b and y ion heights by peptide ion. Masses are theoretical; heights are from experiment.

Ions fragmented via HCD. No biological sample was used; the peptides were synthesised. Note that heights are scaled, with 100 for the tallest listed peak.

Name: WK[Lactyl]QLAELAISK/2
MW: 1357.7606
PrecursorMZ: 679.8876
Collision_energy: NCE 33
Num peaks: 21
147.113 39 y1
234.145 67 y2
347.229 73 y3
387.203 71 b2
414.716 2 b6++
418.266 35 y4
471.258 4 b7++
515.261 25 b3
531.350 29 y5
563.319 2 b9++
586.848 9 y10++
628.345 7 b4
660.393 23 y6
699.382 4 b5
731.430 57 y7
828.425 13 b6
844.514 69 y8
941.509 3 b7
972.572 100 y9
1012.546 4 b8
1172.688 38 y10

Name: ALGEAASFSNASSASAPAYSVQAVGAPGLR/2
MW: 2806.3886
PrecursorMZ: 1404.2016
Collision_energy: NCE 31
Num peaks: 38
175.119 13 y1
185.128 2 b2
242.150 3 b3
288.203 2 y2
345.224 13 y3
371.193 8 b4
442.230 9 b5
442.277 93 y4
513.267 8 b6
513.314 19 y5
570.336 100 y6
600.299 7 b7
669.404 26 y7
728.899 1 y15++
740.441 19 y8
747.367 5 b8
834.399 5 b9
868.500 21 y9
948.442 3 b10
967.568 9 y10
1019.479 14 b11
1054.600 19 y11
1106.511 6 b12
1193.543 1 b13
1217.664 12 y12
1283.630 1 y27++
1288.701 2 y13
1351.612 1 b15
1385.754 67 y14
1422.650 2 b16
1456.791 14 y15
1543.823 16 y16
1590.740 1 b18
1614.860 7 y17
1701.892 7 y18
1788.924 7 y19
1859.961 4 y20
1974.004 1 y21

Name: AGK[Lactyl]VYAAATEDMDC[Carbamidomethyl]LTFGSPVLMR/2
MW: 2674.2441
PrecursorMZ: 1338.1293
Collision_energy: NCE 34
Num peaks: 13
175.119 18 y1
329.182 100 b3
419.243 8 y3
428.250 14 b4
591.314 7 b5
615.365 25 y5
662.351 7 b6
702.397 5 y6
733.388 5 b7
759.418 25 y7
906.487 17 y8
1007.534 22 y9
1120.618 8 y10

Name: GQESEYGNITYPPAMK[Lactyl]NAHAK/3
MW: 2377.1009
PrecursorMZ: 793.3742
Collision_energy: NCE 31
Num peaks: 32
147.113 8 y1
186.087 59 b2
218.150 10 y2
315.130 18 b3
355.209 9 y3
370.706 1 y6++
402.162 4 b4
426.246 8 y4
436.226 3 y7++
520.271 20 y9++
540.289 4 y5
568.798 100 y10++
650.329 3 y11++
694.268 3 b6
700.853 2 y12++
740.405 8 y6
751.289 3 b7
757.395 3 y13++
842.927 1 y15++
865.332 6 b8
871.445 8 y7
924.459 1 y16++
942.483 8 y8
978.416 1 b9
1039.535 33 y9
1079.464 2 b10
1080.986 1 b19++
1136.588 84 y10
1242.527 2 b11
1299.651 11 y11
1400.699 14 y12
1627.826 1 y14

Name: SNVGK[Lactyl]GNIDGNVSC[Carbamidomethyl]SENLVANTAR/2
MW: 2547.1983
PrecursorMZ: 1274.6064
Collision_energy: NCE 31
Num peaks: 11
175.119 91 y1
202.082 42 b2
301.151 15 b3
461.247 28 y4
532.284 100 y5
558.288 27 b5
615.310 14 b6
631.352 30 y6
729.353 42 b7
995.966 8 y19++
1474.659 29 b14

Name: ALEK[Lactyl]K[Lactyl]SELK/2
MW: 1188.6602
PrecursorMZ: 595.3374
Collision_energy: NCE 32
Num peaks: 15
147.113 86 y1
185.128 85 b2
260.197 35 y2
314.171 4 b3
389.239 6 y3
438.755 6 y6++
476.271 92 y4
514.287 27 b4
522.285 1 b8++
559.819 23 y8++
676.388 79 y5
801.435 5 b6
876.504 63 y6
1005.546 100 y7
1118.630 8 y8

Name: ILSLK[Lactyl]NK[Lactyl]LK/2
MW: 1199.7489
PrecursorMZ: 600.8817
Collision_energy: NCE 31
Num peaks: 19
147.113 20 y1
227.175 46 b2
260.197 9 y2
287.682 1 y4++
314.207 17 b3
387.740 4 y5++
427.292 2 b4
444.282 4 y6++
460.313 9 y3
487.798 5 y7++
544.340 4 y8++
574.356 25 y4
627.408 1 b5
741.451 1 b6
774.472 40 y5
887.556 17 y6
941.567 1 b7
974.588 100 y7
1087.672 19 y8